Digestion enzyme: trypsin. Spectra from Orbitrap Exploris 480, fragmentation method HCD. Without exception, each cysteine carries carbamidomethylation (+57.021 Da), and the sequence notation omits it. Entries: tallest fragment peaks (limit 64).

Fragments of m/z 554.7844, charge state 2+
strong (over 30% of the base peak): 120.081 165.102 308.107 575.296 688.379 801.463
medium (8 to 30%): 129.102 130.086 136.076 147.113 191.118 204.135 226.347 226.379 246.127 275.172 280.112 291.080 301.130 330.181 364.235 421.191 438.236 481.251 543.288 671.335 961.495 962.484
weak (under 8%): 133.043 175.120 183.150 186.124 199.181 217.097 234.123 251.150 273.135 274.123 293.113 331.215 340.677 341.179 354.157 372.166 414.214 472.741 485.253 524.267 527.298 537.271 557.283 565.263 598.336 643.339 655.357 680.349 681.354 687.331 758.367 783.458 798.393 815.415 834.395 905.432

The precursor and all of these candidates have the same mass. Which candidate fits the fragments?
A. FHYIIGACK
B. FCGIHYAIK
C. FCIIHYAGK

The answer is C, FCIIHYAGK. b and y ions that find a matching peak: 3 for A, 5 for B and 14 for C.

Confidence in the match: 99%
Peak labels:
- 120.081: immonium F
- 129.102: y1-H2O
- 130.086: y1-NH3
- 133.043: immonium C(cam)
- 136.076: immonium Y
- 147.113: y1
- 186.124: y2-H2O
- 204.135: y2
- 246.127: int. CI-CO
- 251.150: int. IH
- 273.135: int. HY-CO
- 274.123: int. CI
- 275.172: y3
- 280.112: a2
- 301.130: int. HY
- 308.107: b2
- 364.235: int. IIH
- 372.166: int. HYA
- 414.214: int. IHY
- 421.191: b3
- 438.236: y4
- 472.741: y8-NH3 2+
- 481.251: y8 2+
- 485.253: int. IHYA
- 524.267: int. CIIH
- 527.298: int. IIHY
- 575.296: y5
- 643.339: a5
- 671.335: b5
- 688.379: y6
- 801.463: y7
- 834.395: b6
- 905.432: b7
- 961.495: y8